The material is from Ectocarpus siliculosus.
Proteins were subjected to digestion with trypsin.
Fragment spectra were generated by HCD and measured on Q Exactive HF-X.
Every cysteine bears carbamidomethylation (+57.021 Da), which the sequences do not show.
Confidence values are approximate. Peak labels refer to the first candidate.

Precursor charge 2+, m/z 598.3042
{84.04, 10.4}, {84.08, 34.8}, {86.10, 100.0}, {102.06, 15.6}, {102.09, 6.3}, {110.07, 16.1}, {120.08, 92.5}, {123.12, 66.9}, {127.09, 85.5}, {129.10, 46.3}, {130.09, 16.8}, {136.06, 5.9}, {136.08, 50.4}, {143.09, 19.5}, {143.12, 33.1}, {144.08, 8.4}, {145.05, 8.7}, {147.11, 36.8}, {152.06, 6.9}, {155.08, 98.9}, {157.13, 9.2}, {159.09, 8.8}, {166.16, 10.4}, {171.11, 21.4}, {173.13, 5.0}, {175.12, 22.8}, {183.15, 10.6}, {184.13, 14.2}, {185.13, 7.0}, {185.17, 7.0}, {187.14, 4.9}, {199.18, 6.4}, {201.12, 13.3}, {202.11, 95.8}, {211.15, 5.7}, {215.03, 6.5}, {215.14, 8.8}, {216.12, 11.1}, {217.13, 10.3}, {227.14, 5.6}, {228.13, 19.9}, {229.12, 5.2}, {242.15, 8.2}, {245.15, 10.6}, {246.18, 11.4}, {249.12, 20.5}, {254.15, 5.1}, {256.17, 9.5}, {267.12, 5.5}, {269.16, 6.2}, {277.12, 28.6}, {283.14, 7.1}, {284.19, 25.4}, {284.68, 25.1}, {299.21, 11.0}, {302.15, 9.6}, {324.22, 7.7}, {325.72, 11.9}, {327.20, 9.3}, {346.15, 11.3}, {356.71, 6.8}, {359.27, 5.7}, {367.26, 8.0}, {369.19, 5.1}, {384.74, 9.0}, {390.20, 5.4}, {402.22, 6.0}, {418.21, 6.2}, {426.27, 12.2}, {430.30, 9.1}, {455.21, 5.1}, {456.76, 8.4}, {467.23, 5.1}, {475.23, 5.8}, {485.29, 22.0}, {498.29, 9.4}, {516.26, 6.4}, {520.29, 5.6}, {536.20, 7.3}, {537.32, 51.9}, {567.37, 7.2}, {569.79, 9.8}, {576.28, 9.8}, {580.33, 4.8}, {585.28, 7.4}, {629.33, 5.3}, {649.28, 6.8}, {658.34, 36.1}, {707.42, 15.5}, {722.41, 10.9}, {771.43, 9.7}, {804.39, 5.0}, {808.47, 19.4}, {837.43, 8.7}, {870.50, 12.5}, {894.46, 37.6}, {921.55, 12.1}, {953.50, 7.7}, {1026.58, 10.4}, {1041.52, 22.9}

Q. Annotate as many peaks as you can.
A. imm. L/I at 86.10, b(2) at 155.08, imm. F at 120.08, a(2) at 127.09, imm. Y at 136.08, y(1)-H2O at 129.10, y(8) at 894.46, y(1) at 147.11, imm. K-NH3 at 84.08, y(9) at 1041.52, y(1)-NH3 at 130.09, imm. E at 102.06, y(2) at 246.18, y(6) at 722.41, imm. E-H2O at 84.04, y(10)^2+ at 569.79, b(3) at 302.15, y(4) at 430.30, y(7) at 837.43, y(3) at 359.27

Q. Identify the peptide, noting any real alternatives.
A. {"GPFGDYEALVK": "99%"}

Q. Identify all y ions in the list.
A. y1, y2, y3, y4, y6, y7, y8, y9 and y10.

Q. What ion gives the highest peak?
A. The m/z 86.10 peak is imm. L/I, meaning the immonium ion of leucine or isoleucine.

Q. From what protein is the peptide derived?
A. Mannitol 1-phosphate dehydrogenase (MPDH1, D7FMJ8), residues 172 to 182.

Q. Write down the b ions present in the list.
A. b2 and b3.